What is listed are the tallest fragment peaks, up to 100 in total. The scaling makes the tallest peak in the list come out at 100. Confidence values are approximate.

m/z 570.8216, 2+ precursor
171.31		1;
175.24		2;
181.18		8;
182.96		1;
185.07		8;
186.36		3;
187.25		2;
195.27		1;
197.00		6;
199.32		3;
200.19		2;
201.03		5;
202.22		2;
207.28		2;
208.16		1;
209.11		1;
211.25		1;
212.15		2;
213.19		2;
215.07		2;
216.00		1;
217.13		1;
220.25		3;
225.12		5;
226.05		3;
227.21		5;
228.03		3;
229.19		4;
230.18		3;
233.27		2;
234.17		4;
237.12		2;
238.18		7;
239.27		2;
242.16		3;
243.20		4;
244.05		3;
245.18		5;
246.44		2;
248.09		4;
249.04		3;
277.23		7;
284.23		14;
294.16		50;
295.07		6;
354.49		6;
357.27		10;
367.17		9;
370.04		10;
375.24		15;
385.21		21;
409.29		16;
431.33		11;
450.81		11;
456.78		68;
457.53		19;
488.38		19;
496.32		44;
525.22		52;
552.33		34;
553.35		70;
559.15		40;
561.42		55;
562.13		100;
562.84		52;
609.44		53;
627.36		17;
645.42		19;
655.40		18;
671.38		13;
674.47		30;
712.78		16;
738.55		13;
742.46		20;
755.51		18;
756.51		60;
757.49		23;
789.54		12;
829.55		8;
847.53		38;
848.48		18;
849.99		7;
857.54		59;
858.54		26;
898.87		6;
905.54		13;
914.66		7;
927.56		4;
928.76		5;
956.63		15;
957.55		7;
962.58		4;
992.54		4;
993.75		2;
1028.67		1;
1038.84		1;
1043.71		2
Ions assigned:
181.18  y1
185.07  b2
277.23  y2-17
284.23  b3
294.16  y2
357.27  a4
367.17  b4-18
385.21  b4
409.29  y3
496.32  y4
562.13  precursor-18^2
609.44  y5
627.36  b6-18
645.42  b6
738.55  y6-18
756.51  y6
757.49  y6 isotope
829.55  b8-18
847.53  b8
848.48  b8 isotope
857.54  y7
858.54  y7 isotope
956.63  y8
957.55  y8 isotope
Top hit: SPVTFLSDLR[Label:13C(6)] [99%]
PTMs: a heavy SILAC label on R10
Theoretical neutral mass: 1139.6282 Da
Mass error: +0.4 ppm
Share of listed intensity explained: 46%
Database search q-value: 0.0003
From protein: CCR4-NOT transcription complex subunit 1 (CNOT1, A5YKK6)
Position in protein: 2188-2197
Protein's organism: Homo sapiens

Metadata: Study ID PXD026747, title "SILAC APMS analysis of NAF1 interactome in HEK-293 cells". This sample is of Homo sapiens origin. Conditions of this sample: strain: Flp-In T-REx 293; material: cells; time: 3 h induction. Proteolysis: trypsin. Source instrument: LTQ Orbitrap Elite. MS2 resolution: low (0.5 m/z tolerance).